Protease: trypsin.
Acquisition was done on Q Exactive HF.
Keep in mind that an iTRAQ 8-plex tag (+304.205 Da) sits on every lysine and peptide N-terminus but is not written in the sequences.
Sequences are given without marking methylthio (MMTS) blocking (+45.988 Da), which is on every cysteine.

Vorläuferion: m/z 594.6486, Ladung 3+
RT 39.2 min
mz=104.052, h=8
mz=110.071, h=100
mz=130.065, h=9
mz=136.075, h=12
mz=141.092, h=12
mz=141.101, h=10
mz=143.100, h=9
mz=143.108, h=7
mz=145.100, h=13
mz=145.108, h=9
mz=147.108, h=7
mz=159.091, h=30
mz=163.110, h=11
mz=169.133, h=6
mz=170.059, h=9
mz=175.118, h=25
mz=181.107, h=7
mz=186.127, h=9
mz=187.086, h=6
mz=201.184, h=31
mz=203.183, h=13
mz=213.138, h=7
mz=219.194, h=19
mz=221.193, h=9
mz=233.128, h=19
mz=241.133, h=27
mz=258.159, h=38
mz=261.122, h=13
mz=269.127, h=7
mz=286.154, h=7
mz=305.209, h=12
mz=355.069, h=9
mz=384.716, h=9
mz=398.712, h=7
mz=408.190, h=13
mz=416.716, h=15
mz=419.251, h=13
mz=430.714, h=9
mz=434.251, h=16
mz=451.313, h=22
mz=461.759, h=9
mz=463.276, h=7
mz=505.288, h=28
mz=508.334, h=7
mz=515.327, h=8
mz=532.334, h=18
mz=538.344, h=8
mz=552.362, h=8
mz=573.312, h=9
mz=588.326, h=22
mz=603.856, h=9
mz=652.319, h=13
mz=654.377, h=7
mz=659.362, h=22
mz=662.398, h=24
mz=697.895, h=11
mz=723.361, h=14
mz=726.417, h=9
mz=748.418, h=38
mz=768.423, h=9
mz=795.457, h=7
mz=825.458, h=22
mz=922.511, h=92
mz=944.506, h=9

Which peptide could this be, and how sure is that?
EAM[+15.9949]AHPYFLQVR
Chance of being right: 0.99

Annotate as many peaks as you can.
* 110.071 = immonium H
* 922.511 = y7
* 505.288 = b2
* 175.118 = y1
* 662.398 = y5
* 659.362 = b4-CH4SO
* 588.326 = b3-CH4SO
* 825.458 = y6
* 434.251 = b1
* 723.361 = b4
* 652.319 = b3
* 408.190 = int. PYF
* 305.209 = intact tag
* 136.075 = immonium Y
* 461.759 = y7²⁺
* 573.312 = precursor-CH4SO³⁺
* 430.714 = b5²⁺
* 104.052 = immonium M
* 515.327 = y4

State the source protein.
Casein kinase II subunit alpha (CFC21_067787, A0A9R1H8G6), residues 360 to 371; it is shared, with other genes numbering 8.

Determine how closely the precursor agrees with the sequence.
That is an error of +0.1 ppm, since the calculated m/z is 594.6485.

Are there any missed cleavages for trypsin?
Missed cleavages: none.